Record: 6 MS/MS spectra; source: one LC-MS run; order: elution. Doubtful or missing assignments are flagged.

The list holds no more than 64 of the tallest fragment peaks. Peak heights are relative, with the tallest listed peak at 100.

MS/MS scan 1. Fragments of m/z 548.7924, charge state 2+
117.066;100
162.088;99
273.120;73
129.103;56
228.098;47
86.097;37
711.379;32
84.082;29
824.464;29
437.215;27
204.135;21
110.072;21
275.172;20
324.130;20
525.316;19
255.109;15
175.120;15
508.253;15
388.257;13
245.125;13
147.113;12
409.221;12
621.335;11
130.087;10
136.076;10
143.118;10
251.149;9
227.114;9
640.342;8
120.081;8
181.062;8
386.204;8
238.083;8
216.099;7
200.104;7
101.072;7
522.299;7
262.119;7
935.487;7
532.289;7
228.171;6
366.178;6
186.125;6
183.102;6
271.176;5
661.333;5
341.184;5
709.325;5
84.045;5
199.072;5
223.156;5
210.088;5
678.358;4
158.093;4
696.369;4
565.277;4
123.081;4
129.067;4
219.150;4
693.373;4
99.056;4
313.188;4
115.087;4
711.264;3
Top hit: [+57.0215]-SQIADHLAGK
Confidence in the match: 75%
Explained peaks:
117.066;100 = a1
162.088;99 = unassigned
273.120;73 = b2
129.103;56 = y1-18
228.098;47 = unassigned
86.097;37 = Imm-L/I
711.379;32 = y7
84.082;29 = Imm-K-17
824.464;29 = y8
437.215;27 = int IADH
204.135;21 = y2
110.072;21 = Imm-H
275.172;20 = y3
324.130;20 = int ADH
525.316;19 = y5
255.109;15 = b2-18
175.120;15 = unassigned
508.253;15 = unassigned
388.257;13 = y4
245.125;13 = a2
147.113;12 = y1
409.221;12 = unassigned
621.335;11 = unassigned
130.087;10 = y1-17
136.076;10 = unassigned
143.118;10 = unassigned
251.149;9 = int HL
227.114;9 = unassigned
640.342;8 = y6
120.081;8 = unassigned
181.062;8 = unassigned
386.204;8 = b3
238.083;8 = unassigned
216.099;7 = unassigned
200.104;7 = unassigned
101.072;7 = Imm-Q
522.299;7 = unassigned
262.119;7 = unassigned
935.487;7 = unassigned
532.289;7 = unassigned
228.171;6 = unassigned
366.178;6 = int DHL
186.125;6 = y2-18
183.102;6 = unassigned
271.176;5 = unassigned
661.333;5 = unassigned
341.184;5 = unassigned
709.325;5 = b6
84.045;5 = Imm-Q-17
199.072;5 = unassigned
223.156;5 = int HL-28
210.088;5 = unassigned
678.358;4 = unassigned
158.093;4 = unassigned
696.369;4 = unassigned
565.277;4 = unassigned
123.081;4 = unassigned
129.067;4 = int AG
219.150;4 = unassigned
693.373;4 = y7-18
99.056;4 = unassigned
313.188;4 = int QIA
115.087;4 = unassigned
711.264;3 = unassigned

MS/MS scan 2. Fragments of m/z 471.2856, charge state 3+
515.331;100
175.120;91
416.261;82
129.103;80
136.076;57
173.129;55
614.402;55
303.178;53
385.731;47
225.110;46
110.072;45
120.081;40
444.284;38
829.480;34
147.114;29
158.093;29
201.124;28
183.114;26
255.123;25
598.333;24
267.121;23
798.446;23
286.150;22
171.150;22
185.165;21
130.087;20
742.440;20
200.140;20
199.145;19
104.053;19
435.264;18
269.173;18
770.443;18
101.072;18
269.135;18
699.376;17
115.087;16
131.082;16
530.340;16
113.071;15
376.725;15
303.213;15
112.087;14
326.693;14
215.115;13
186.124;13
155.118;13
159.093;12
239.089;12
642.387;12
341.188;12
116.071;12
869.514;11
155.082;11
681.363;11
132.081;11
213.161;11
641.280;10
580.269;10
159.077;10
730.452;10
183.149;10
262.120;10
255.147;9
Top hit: IRK[+27.9949]GDTVVVIAGR
Confidence in the match: 75%
Also possible: [+27.9949]-IRKGDTVVVIAGR 15%
The site of the modification is ambiguous.
Species: Nitrospira moscoviensis
Explained peaks, taking the likeliest candidate:
515.331;100 = y5
175.120;91 = y1
416.261;82 = y4
129.103;80 = unassigned
136.076;57 = unassigned
173.129;55 = unassigned
614.402;55 = y6
303.178;53 = y3
385.731;47 = unassigned
225.110;46 = unassigned
110.072;45 = unassigned
120.081;40 = unassigned
444.284;38 = unassigned
829.480;34 = unassigned
147.114;29 = unassigned
158.093;29 = y1-17
201.124;28 = unassigned
183.114;26 = unassigned
255.123;25 = unassigned
598.333;24 = b5
267.121;23 = unassigned
798.446;23 = b7
286.150;22 = y3-17
171.150;22 = unassigned
185.165;21 = unassigned
130.087;20 = unassigned
742.440;20 = unassigned
200.140;20 = unassigned
199.145;19 = unassigned
104.053;19 = unassigned
435.264;18 = unassigned
269.173;18 = unassigned
770.443;18 = unassigned
101.072;18 = unassigned
269.135;18 = unassigned
699.376;17 = b6
115.087;16 = unassigned
131.082;16 = unassigned
530.340;16 = unassigned
113.071;15 = unassigned
376.725;15 = unassigned
303.213;15 = unassigned
112.087;14 = Imm-R-17
326.693;14 = unassigned
215.115;13 = y2-17
186.124;13 = unassigned
155.118;13 = unassigned
159.093;12 = unassigned
239.089;12 = unassigned
642.387;12 = unassigned
341.188;12 = b6-18^2
116.071;12 = unassigned
869.514;11 = unassigned
155.082;11 = unassigned
681.363;11 = b6-18
132.081;11 = unassigned
213.161;11 = unassigned
641.280;10 = unassigned
580.269;10 = unassigned
159.077;10 = unassigned
730.452;10 = unassigned
183.149;10 = unassigned
262.120;10 = unassigned
255.147;9 = unassigned

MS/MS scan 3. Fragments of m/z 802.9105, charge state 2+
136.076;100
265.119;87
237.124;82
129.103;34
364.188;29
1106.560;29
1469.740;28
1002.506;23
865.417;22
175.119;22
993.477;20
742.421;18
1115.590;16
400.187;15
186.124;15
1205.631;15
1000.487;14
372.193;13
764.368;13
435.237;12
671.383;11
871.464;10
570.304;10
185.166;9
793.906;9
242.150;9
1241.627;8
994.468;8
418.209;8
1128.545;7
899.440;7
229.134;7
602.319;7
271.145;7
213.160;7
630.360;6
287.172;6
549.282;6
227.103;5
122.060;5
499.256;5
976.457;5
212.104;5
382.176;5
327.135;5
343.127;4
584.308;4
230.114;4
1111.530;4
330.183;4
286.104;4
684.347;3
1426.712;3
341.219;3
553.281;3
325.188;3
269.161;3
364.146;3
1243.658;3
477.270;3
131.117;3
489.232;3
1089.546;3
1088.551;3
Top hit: DSTGKIMEAPTQLGR at M+1
Confidence in the match: 90%
Cleavages seen: 6 of 14; Species: Nitrospira moscoviensis
Explained peaks:
136.076;100 = unassigned
265.119;87 = unassigned
237.124;82 = unassigned
129.103;34 = unassigned
364.188;29 = unassigned
1106.560;29 = unassigned
1469.740;28 = unassigned
1002.506;23 = y9
865.417;22 = unassigned
175.119;22 = y1
993.477;20 = unassigned
742.421;18 = y7
1115.590;16 = y10
400.187;15 = unassigned
186.124;15 = unassigned
1205.631;15 = unassigned
1000.487;14 = unassigned
372.193;13 = unassigned
764.368;13 = unassigned
435.237;12 = unassigned
671.383;11 = y6
871.464;10 = y8
570.304;10 = unassigned
185.166;9 = unassigned
793.906;9 = unassigned
242.150;9 = unassigned
1241.627;8 = unassigned
994.468;8 = unassigned
418.209;8 = unassigned
1128.545;7 = unassigned
899.440;7 = unassigned
229.134;7 = unassigned
602.319;7 = b6
271.145;7 = unassigned
213.160;7 = unassigned
630.360;6 = unassigned
287.172;6 = unassigned
549.282;6 = unassigned
227.103;5 = unassigned
122.060;5 = unassigned
499.256;5 = unassigned
976.457;5 = unassigned
212.104;5 = unassigned
382.176;5 = unassigned
327.135;5 = unassigned
343.127;4 = b4-18
584.308;4 = b6-18
230.114;4 = unassigned
1111.530;4 = unassigned
330.183;4 = unassigned
286.104;4 = b3-18
684.347;3 = unassigned
1426.712;3 = unassigned
341.219;3 = unassigned
553.281;3 = unassigned
325.188;3 = unassigned
269.161;3 = unassigned
364.146;3 = unassigned
1243.658;3 = unassigned
477.270;3 = unassigned
131.117;3 = unassigned
489.232;3 = b5
1089.546;3 = unassigned
1088.551;3 = unassigned

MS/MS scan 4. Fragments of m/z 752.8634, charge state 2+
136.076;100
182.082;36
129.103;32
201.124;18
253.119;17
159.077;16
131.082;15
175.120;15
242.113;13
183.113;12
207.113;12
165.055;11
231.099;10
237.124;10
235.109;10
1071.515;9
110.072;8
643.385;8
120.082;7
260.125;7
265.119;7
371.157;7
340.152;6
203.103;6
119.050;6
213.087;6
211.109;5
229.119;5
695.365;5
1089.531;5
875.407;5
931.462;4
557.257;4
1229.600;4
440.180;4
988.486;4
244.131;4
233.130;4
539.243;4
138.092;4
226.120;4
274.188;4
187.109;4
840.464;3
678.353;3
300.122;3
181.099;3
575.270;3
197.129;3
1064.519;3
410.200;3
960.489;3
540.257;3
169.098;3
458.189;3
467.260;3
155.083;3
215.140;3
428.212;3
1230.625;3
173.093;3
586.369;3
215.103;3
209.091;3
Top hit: SATESVDKGLTYAY
Confidence in the match: 99%
Precursor mass error: +2.0 ppm; Cleavages seen: 6 of 13; Species: Nitrospira moscoviensis
Explained peaks:
136.076;100 = Imm-Y
182.082;36 = y1
129.103;32 = unassigned
201.124;18 = unassigned
253.119;17 = y2
159.077;16 = b2
131.082;15 = a2
175.120;15 = unassigned
242.113;13 = b3-18
183.113;12 = unassigned
207.113;12 = unassigned
165.055;11 = unassigned
231.099;10 = int TE
237.124;10 = int TY-28
235.109;10 = y2-18
1071.515;9 = unassigned
110.072;8 = unassigned
643.385;8 = unassigned
120.082;7 = unassigned
260.125;7 = b3
265.119;7 = int TY
371.157;7 = b4-18
340.152;6 = unassigned
203.103;6 = int TE-28
119.050;6 = unassigned
213.087;6 = int TE-18
211.109;5 = unassigned
229.119;5 = unassigned
695.365;5 = unassigned
1089.531;5 = unassigned
875.407;5 = b9
931.462;4 = unassigned
557.257;4 = b6-18
1229.600;4 = unassigned
440.180;4 = unassigned
988.486;4 = unassigned
244.131;4 = int DK
233.130;4 = unassigned
539.243;4 = unassigned
138.092;4 = unassigned
226.120;4 = unassigned
274.188;4 = unassigned
187.109;4 = int SV
840.464;3 = unassigned
678.353;3 = unassigned
300.122;3 = unassigned
181.099;3 = unassigned
575.270;3 = b6
197.129;3 = int LT-18
1064.519;3 = unassigned
410.200;3 = unassigned
960.489;3 = unassigned
540.257;3 = unassigned
169.098;3 = int SV-18
458.189;3 = b5-18
467.260;3 = unassigned
155.083;3 = int AT-18
215.140;3 = int LT
428.212;3 = unassigned
1230.625;3 = unassigned
173.093;3 = int AT
586.369;3 = unassigned
215.103;3 = int VD
209.091;3 = unassigned

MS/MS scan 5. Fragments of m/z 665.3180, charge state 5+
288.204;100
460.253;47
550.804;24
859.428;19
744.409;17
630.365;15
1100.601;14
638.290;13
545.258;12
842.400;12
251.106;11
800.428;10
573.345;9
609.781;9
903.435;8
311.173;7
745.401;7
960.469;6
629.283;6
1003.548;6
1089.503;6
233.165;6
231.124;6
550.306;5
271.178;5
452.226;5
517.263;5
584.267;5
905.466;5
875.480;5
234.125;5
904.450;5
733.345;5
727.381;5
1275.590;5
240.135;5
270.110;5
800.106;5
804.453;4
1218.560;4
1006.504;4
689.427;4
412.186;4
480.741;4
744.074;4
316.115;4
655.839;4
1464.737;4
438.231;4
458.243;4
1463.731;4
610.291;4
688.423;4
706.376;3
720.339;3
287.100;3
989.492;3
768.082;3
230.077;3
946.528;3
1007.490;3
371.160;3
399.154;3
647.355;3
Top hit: KHNHTDGLGEEGPN[+0.9840]GEGKPVNFFDNGIGDIR at M+1
Confidence in the match: 80%
Also possible: KHNHTDGLGEEGPNGEGKPVN[+0.9840]FFDNGIGDIR at M+1 5%
Species: Nitrospira moscoviensis
Explained peaks, taking the likeliest candidate:
288.204;100 = y2
460.253;47 = y4
550.804;24 = unassigned
859.428;19 = y8
744.409;17 = y7
630.365;15 = y6
1100.601;14 = unassigned
638.290;13 = b12^2
545.258;12 = b10^2
842.400;12 = y8-17
251.106;11 = unassigned
800.428;10 = unassigned
573.345;9 = y5
609.781;9 = b11^2
903.435;8 = b8
311.173;7 = int PVN
745.401;7 = unassigned
960.469;6 = b9
629.283;6 = b12-18^2
1003.548;6 = unassigned
1089.503;6 = b10
233.165;6 = unassigned
231.124;6 = unassigned
550.306;5 = unassigned
271.178;5 = y2-17
452.226;5 = b8^2
517.263;5 = b4
584.267;5 = int PN[+0.9840]GEGK
905.466;5 = unassigned
875.480;5 = unassigned
234.125;5 = unassigned
904.450;5 = unassigned
733.345;5 = b6
727.381;5 = y7-17
1275.590;5 = b12
240.135;5 = unassigned
270.110;5 = int GPN[+0.9840]
800.106;5 = unassigned
804.453;4 = unassigned
1218.560;4 = b11
1006.504;4 = y9
689.427;4 = unassigned
412.186;4 = unassigned
480.741;4 = b9^2
744.074;4 = unassigned
316.115;4 = int GEE
655.839;4 = unassigned
1464.737;4 = y13 isotope
438.231;4 = unassigned
458.243;4 = int PVNF
1463.731;4 = y13
610.291;4 = unassigned
688.423;4 = unassigned
706.376;3 = unassigned
720.339;3 = int PVNFFD
287.100;3 = int DNG
989.492;3 = unassigned
768.082;3 = unassigned
230.077;3 = int DN
946.528;3 = unassigned
1007.490;3 = unassigned
371.160;3 = unassigned
399.154;3 = int EGPN[+0.9840]
647.355;3 = unassigned

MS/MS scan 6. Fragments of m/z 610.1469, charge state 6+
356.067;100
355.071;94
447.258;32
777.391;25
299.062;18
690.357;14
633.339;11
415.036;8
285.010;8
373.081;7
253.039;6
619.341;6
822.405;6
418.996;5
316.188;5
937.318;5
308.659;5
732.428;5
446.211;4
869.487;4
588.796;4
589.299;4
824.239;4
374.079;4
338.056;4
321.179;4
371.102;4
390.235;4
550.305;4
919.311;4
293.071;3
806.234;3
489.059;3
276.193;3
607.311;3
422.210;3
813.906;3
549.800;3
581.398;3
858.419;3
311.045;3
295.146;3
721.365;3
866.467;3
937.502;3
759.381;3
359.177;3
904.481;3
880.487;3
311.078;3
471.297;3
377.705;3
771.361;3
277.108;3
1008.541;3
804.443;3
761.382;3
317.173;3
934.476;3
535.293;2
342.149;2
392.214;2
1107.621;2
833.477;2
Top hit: NMLSPAANFQARPTKNDHIEVWYTHLNLASSK at M+2
Confidence in the match: 50%
Explained peaks:
356.067;100 = unassigned
355.071;94 = unassigned
447.258;32 = unassigned
777.391;25 = unassigned
299.062;18 = unassigned
690.357;14 = unassigned
633.339;11 = unassigned
415.036;8 = unassigned
285.010;8 = unassigned
373.081;7 = unassigned
253.039;6 = unassigned
619.341;6 = y6
822.405;6 = unassigned
418.996;5 = unassigned
316.188;5 = unassigned
937.318;5 = unassigned
308.659;5 = unassigned
732.428;5 = y7
446.211;4 = b4
869.487;4 = y8
588.796;4 = unassigned
589.299;4 = unassigned
824.239;4 = unassigned
374.079;4 = unassigned
338.056;4 = unassigned
321.179;4 = y3
371.102;4 = unassigned
390.235;4 = unassigned
550.305;4 = unassigned
919.311;4 = unassigned
293.071;3 = unassigned
806.234;3 = unassigned
489.059;3 = unassigned
276.193;3 = unassigned
607.311;3 = unassigned
422.210;3 = unassigned
813.906;3 = unassigned
549.800;3 = unassigned
581.398;3 = unassigned
858.419;3 = unassigned
311.045;3 = unassigned
295.146;3 = unassigned
721.365;3 = unassigned
866.467;3 = unassigned
937.502;3 = unassigned
759.381;3 = unassigned
359.177;3 = b3
904.481;3 = unassigned
880.487;3 = unassigned
311.078;3 = unassigned
471.297;3 = unassigned
377.705;3 = unassigned
771.361;3 = unassigned
277.108;3 = unassigned
1008.541;3 = unassigned
804.443;3 = unassigned
761.382;3 = unassigned
317.173;3 = unassigned
934.476;3 = unassigned
535.293;2 = unassigned
342.149;2 = b3-17
392.214;2 = y4
1107.621;2 = unassigned
833.477;2 = unassigned

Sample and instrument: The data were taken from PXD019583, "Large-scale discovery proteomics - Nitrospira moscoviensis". The biological material was derived from Nitrospira moscoviensis. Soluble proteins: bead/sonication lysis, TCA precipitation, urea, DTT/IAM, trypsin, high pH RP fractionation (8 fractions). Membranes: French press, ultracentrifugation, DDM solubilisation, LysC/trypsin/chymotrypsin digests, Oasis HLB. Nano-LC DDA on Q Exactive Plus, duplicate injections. Protein digestion was performed with trypsin.